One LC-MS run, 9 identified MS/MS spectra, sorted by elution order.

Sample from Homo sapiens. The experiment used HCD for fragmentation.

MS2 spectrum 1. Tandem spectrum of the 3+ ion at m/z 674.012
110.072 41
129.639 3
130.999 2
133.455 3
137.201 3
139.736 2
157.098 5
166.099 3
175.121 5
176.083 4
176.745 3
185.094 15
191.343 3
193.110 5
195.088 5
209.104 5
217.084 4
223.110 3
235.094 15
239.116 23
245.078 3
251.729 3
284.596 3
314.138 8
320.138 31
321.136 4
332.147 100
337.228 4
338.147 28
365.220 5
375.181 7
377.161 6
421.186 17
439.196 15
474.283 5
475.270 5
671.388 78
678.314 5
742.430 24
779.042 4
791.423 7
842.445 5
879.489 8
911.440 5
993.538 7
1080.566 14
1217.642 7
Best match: EAHTPPAVHSNHAPVTQAR
Match probability: 0.99
Modifications: none
Theoretical neutral mass: 2019.0035 Da
Intensity explained: 57%
Order not shown by the fragments: E1-H3, P5-V8, P14-V15, T16-A18
Annotation: 671.388: y6, 110.072: imm H, 320.138: b3-H2O, 338.147: b3, 742.430: y7, 239.116: int(HT), 421.186: b4-H2O, 439.196: b4, 1080.566: y10, 879.489: y8, 791.423: y15++, 993.538: y9, 1217.642: y11, 365.220: int(PPAV), 475.270: y4, 209.104: int(AH), 175.121: y1

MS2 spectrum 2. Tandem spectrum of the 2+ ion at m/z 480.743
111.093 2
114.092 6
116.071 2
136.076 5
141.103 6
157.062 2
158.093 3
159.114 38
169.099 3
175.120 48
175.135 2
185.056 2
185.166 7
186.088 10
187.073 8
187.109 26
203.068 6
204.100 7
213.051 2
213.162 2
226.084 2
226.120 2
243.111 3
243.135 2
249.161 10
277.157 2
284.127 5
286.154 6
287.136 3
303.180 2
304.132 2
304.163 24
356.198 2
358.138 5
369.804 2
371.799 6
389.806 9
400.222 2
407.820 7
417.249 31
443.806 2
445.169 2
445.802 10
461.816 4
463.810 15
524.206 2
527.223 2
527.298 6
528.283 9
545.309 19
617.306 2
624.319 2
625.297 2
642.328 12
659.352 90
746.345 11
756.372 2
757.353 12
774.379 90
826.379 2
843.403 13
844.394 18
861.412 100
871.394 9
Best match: VSDNQLER
Match probability: 0.99
Modifications: none
Theoretical neutral mass: 959.4672 Da
Intensity explained: 75%
Order not shown by the fragments: none
Annotation: 861.412: y7, 659.352: y5, 774.379: y6, 175.120: y1, 159.114: a2, 417.249: y3, 187.109: b2, 304.163: y2, 545.309: y4, 843.403: y7-H2O, 757.353: y6-NH3, 642.328: y5-NH3, 528.283: y4-NH3, 527.298: y4-H2O, 286.154: y2-H2O, 203.068: int(SD), 284.127: b3-H2O, 358.138: int(DNQ), 169.099: b2-H2O, 158.093: y1-NH3, 243.111: int(NQ), 287.136: y2-NH3, 185.056: int(SD-H2O), 400.222: y3-NH3, 356.198: int(NQL), 243.135: int(LE), 756.372: y6-H2O, 445.169: int(SDNQ)

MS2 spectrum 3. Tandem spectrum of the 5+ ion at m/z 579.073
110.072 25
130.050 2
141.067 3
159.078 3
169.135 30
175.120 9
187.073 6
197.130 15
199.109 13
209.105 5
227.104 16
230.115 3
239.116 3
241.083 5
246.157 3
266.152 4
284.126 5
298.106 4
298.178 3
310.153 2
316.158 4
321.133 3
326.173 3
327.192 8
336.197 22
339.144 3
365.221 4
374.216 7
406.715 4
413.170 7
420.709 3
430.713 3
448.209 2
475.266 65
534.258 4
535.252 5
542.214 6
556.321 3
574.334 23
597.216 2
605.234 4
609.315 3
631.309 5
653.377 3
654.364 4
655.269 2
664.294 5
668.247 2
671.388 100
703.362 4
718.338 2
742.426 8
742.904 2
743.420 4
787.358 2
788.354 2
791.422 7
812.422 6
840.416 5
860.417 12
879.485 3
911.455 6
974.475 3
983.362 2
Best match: [Acetyl]-PEGEEAC[Carbamidomethyl]GEAHTPPAVHSNHAPVTQAR
Match probability: 0.90
Modifications: acetylation on the N-terminus and carbamidomethylation on C7
Theoretical neutral mass: 2890.3053 Da
Intensity explained: 73%
Order not shown by the fragments: P1-H11, P13-V16, H17-N19
Annotation: 671.388: y6, 475.266: y4, 169.135: int(PV-CO), 110.072: imm H, 574.334: y5, 336.197: y6++, 197.130: int(PV), 199.109: int(TP), 175.120: y1, 327.192: y6-H2O++, 742.426: y7, 791.422: y15++, 374.216: y3, 187.073: int(EG), 209.105: int(AH), 654.364: y6-NH3, 365.221: int(PPAV), 266.152: int(PPA), 605.234: b11++, 879.485: y8, 246.157: y2, 159.078: int(EG-CO), 298.178: int(PVT), 339.144: int(HSN), 239.116: int(HT), 609.315: y11++, 556.321: y5-H2O, 230.115: int(TQ), 321.133: int(HSN-H2O), 653.377: y6-H2O, 310.153: int(AHT)

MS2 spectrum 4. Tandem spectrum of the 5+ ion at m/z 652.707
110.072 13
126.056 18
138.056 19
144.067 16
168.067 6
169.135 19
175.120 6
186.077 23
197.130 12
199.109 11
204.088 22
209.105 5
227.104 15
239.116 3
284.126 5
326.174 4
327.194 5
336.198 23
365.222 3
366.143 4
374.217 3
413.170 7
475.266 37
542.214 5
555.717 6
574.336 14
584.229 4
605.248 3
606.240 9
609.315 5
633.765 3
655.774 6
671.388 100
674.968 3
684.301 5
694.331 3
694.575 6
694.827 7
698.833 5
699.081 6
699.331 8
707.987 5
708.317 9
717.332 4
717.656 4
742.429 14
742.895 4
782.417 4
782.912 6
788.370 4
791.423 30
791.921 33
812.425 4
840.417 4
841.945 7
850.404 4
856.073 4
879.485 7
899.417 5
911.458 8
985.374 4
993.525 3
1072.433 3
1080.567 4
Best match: PGRVPEGEEAC[Carbamidomethyl]GEAHTPPAVHSNHAPVTQAR via the M+1 peak
Match probability: 0.90
Modifications: carbamidomethylation on C11
Theoretical neutral mass: 3257.5385 Da
Intensity explained: 63%
Order not shown by the fragments: P1-G7, E8-H15, P18-V20, Q29-A30
Annotation: 671.388: y6, 475.266: y4, 791.921: y15++ 13C, 791.423: y15++, 336.198: y6++, 169.135: int(VP-CO), 227.104: int(PE), 742.429: y7, 574.336: y5, 110.072: imm H, 197.130: int(VP), 199.109: int(TP), 841.945: y16++, 413.170: int(PEGE), 879.485: y8, 782.912: y15-NH3++, 175.120: y1, 609.315: y11++, 542.214: int(PEGEE), 209.105: int(AH), 284.126: int(PEG), 327.194: y6-H2O++, 1080.567: y10, 856.073: y24+++, 326.174: int(VPE), 782.417: y15-H2O++, 742.895: y14++, 365.222: int(PPAV), 993.525: y9, 239.116: int(HT), 374.217: y3

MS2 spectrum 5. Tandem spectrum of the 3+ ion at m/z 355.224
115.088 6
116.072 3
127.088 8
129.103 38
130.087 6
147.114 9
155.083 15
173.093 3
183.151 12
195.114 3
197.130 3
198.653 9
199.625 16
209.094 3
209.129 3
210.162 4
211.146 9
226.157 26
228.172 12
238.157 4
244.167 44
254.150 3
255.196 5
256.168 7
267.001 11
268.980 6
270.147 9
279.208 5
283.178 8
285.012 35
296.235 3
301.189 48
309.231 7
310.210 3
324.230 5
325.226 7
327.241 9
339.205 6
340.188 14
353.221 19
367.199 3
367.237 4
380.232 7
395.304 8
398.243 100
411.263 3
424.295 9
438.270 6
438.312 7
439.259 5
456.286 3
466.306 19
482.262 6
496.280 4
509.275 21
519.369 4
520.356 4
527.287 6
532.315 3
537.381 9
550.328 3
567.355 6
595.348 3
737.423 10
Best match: VKVPLEPGPK
Match probability: 0.99
Modifications: none
Theoretical neutral mass: 1062.6437 Da
Intensity explained: 67%
Order not shown by the fragments: V1-K2
Annotation: 398.243: y4, 301.189: y3, 244.167: y2, 129.103: y1-H2O, 226.157: y2-H2O, 509.275: y5-H2O, 199.625: y4++, 155.083: int(PG), 340.188: int(PLE), 228.172: b2, 737.423: y7, 537.381: b5, 147.114: y1, 327.241: b3, 424.295: b4, 211.146: b2-NH3, 283.178: y3-H2O, 127.088: int(PG-CO), 325.226: int(KVP), 309.231: b3-H2O, 438.312: int(KVPL), 380.232: y4-H2O, 527.287: y5, 130.087: y1-NH3, 439.259: int(VPLE), 520.356: b5-NH3, 519.369: b5-H2O, 210.162: b2-H2O, 197.130: int(VP)

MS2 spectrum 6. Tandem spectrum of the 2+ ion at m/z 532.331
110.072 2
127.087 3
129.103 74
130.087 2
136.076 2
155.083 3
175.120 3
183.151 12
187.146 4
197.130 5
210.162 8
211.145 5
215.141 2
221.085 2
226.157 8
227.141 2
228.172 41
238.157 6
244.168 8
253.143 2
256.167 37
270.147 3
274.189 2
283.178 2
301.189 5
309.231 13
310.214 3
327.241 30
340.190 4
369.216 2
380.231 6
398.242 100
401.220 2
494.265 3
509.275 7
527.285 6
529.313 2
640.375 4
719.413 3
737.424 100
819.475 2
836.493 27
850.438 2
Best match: VKVPLEPGPK
Match probability: 0.99
Modifications: none
Theoretical neutral mass: 1062.6437 Da
Intensity explained: 85%
Order not shown by the fragments: V1-K2, P9-K10
Annotation: 737.424: y7, 398.242: y4, 129.103: y1-H2O, 228.172: b2, 327.241: b3, 836.493: y8, 309.231: b3-H2O, 244.168: y2, 226.157: y2-H2O, 210.162: b2-H2O, 509.275: y5-H2O, 380.231: y4-H2O, 527.285: y5, 301.189: y3, 211.145: b2-NH3, 197.130: int(VP), 640.375: y6, 340.190: int(PLE), 155.083: int(PG), 494.265: int(PLEPG), 719.413: y7-H2O, 127.087: int(PG-CO), 310.214: b3-NH3, 283.178: y3-H2O, 227.141: y2-NH3, 130.087: y1-NH3, 369.216: y7++

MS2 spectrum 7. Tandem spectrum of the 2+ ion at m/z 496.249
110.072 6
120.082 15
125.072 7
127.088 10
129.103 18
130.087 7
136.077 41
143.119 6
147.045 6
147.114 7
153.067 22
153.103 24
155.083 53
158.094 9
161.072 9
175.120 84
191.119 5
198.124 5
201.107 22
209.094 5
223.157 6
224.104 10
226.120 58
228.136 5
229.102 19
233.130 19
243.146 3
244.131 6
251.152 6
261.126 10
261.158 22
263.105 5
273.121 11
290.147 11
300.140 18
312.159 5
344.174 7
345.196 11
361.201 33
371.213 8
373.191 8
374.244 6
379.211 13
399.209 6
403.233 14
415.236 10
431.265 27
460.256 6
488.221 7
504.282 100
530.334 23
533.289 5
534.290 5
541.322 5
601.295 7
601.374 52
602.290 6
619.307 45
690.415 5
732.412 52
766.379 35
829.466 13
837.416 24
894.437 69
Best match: PGAFDTLDR
Match probability: 0.99
Modifications: none
Theoretical neutral mass: 990.4771 Da
Intensity explained: 50%
Order not shown by the fragments: none
Annotation: 504.282: y4, 175.120: y1, 894.437: y8, 226.120: b3, 155.083: b2, 619.307: y5, 766.379: y6, 837.416: y7, 120.082: imm F, 403.233: y3, 345.196: a4, 290.147: y2, 273.121: y2-NH3, 127.088: a2, 158.094: y1-NH3, 373.191: b4, 488.221: b5, 601.295: y5-H2O, 244.131: y4-NH3++, 263.105: int(FD), 198.124: a3

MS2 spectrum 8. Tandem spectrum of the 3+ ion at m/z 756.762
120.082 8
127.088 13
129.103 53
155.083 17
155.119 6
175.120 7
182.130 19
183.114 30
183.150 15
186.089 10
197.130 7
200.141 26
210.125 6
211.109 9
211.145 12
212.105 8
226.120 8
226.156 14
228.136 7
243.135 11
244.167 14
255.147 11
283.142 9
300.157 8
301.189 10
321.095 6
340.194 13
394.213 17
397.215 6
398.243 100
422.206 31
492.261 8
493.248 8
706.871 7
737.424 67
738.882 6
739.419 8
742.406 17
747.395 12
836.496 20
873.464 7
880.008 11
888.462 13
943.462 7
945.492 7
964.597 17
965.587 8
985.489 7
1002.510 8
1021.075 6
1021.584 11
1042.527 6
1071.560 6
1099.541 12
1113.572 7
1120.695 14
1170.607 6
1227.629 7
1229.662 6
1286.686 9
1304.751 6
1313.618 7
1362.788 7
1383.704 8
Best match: QVGPGAGPLELEGVKVPLEPGPK
Match probability: 0.90
Modifications: none
Theoretical neutral mass: 2267.2525 Da
Intensity explained: 64%
Order not shown by the fragments: Q1-V2, G3-A6, G7-V14, P17-E19, P22-K23
Annotation: 398.243: y4, 737.424: y7, 129.103: y1-H2O, 422.206: b5-NH3, 200.141: a2, 836.496: y8, 155.083: int(GP), 964.597: y9, 183.150: int(PL-CO), 226.156: y2-H2O, 244.167: y2, 888.462: b10-H2O, 127.088: int(GP-CO), 211.145: int(PL), 1021.584: y21++ 13C, 880.008: y17++, 243.135: int(LE), 186.089: int(GAG), 301.189: y3, 283.142: int(GPGA), 211.109: b2-NH3, 1286.686: b14-H2O, 300.157: int(LEG), 493.248: b6-NH3, 492.261: b6-H2O, 226.120: int(PGA), 212.105: int(GPG), 197.130: int(VP), 228.136: b2, 210.125: b2-H2O, 1021.075: y21++

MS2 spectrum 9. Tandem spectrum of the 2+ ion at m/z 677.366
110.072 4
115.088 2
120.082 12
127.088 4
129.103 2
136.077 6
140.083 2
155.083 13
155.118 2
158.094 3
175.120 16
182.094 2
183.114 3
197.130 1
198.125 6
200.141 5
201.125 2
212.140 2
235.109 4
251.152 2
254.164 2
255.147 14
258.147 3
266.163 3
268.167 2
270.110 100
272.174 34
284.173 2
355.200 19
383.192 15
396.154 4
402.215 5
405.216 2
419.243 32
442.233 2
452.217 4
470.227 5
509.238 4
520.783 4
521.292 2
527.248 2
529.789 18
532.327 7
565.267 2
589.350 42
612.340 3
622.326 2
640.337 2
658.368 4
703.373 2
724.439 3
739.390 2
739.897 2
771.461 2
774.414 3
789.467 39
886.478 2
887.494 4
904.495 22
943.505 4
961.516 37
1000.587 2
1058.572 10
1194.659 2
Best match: [Gln->pyro-Glu]-QALPGDLSGLFPR
Match probability: 0.99
Modifications: cyclisation to pyroglutamate on the N-terminus
Theoretical neutral mass: 1352.7089 Da
Intensity explained: 78%
Order not shown by the fragments: Q1-L3, L7-S8
Annotation: 270.110: int(PGD), 589.350: y5, 789.467: y7, 961.516: y9, 272.174: y2, 419.243: y3, 904.495: y8, 529.789: y10++, 175.120: y1, 255.147: y2-NH3, 155.083: a2, 120.082: imm F, 1058.572: y10, 532.327: y4, 402.215: y3-NH3, 470.227: int(PGDLS), 943.505: y9-H2O, 658.368: y6-H2O, 520.783: y10-H2O++, 258.147: int(LSG), 158.094: y1-NH3, 183.114: int(LS-H2O), 565.267: b6, 201.125: int(LS), 771.461: y7-H2O, 268.167: a3, 527.248: int(PGDLSG), 405.216: int(SGLF), 254.164: y2-H2O, 886.478: y8-H2O